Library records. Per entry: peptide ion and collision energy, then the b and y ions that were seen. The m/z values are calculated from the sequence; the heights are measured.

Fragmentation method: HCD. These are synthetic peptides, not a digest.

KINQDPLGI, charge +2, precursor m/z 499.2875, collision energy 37
132.102 66 y1
189.123 77 y2
242.186 5 b2
242.648 2 b4^2
300.161 5 b5^2
302.207 3 y3
348.687 3 b6^2
356.229 6 b3
399.260 8 y4
484.288 18 b4
599.315 100 b5
696.367 15 b6
809.452 11 b7
866.473 5 b8

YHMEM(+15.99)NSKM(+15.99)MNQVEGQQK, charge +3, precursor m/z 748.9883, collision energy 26
147.113 5 y1
275.171 3 y2
301.130 74 b2
432.170 11 b3
460.251 13 y4
519.213 2 b8^2
561.213 3 b4
589.294 13 y5
592.730 2 b9^2
658.251 6 b10^2
688.362 13 y6
715.272 4 b11^2
769.359 3 y13^2
779.301 6 b12^2
816.421 5 y7
828.836 11 b13^2
842.876 6 y14^2
893.357 9 b14^2
907.398 19 y15^2
909.323 2 b7
930.464 8 y8
972.918 100 y16^2
985.897 7 b16^2
1049.926 7 b17^2
1208.540 3 y10

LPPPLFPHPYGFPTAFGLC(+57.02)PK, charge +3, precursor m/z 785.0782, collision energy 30
147.113 2 y1
211.144 29 b2
244.166 20 y2
308.197 6 b3
404.196 13 y3
495.758 11 y9^2
574.302 8 y5
721.370 7 y6
727.860 13 y13^2
792.407 6 y7
796.390 3 y14^2
844.916 8 y15^2
893.455 5 y8
918.451 3 y16^2
974.993 4 y17^2
990.508 26 y9
1023.519 25 y18^2
1072.045 100 y19^2
1120.572 1 y20^2
1137.576 3 y10
1194.598 9 y11
1357.661 4 y12
1454.714 11 y13

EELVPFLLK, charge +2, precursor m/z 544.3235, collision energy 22
147.113 1 y1
259.092 8 b2
260.197 2 y2
309.205 2 y5^2
372.177 7 b3
471.245 3 b4
617.402 100 y5
716.471 9 y6
829.555 12 y7

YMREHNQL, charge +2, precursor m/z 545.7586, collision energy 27
260.160 6 y2
295.111 1 b2
374.203 7 y3
416.182 24 b6^2
451.212 2 b3
464.227 4 y7^2
480.211 100 b7^2
511.262 3 y4
580.255 3 b4
640.305 2 y5
717.314 29 b5
796.406 8 y6
831.357 25 b6
927.447 3 y7

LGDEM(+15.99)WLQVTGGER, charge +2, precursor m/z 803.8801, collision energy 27
171.113 5 b2
175.119 9 y1
286.140 11 b3
304.162 5 y2
361.183 8 y3
415.182 10 b4
418.204 39 y4
519.252 75 y5
562.218 17 b5
596.793 5 y10^2
618.321 55 y6
661.314 3 y11^2
718.827 100 y12^2
746.379 100 y7
748.297 22 b6
859.463 72 y8
861.381 21 b7
989.440 12 b8
1045.542 58 y9
1088.508 12 b9
1189.556 4 b10
1192.578 16 y10
1321.620 3 y11
1436.647 8 y12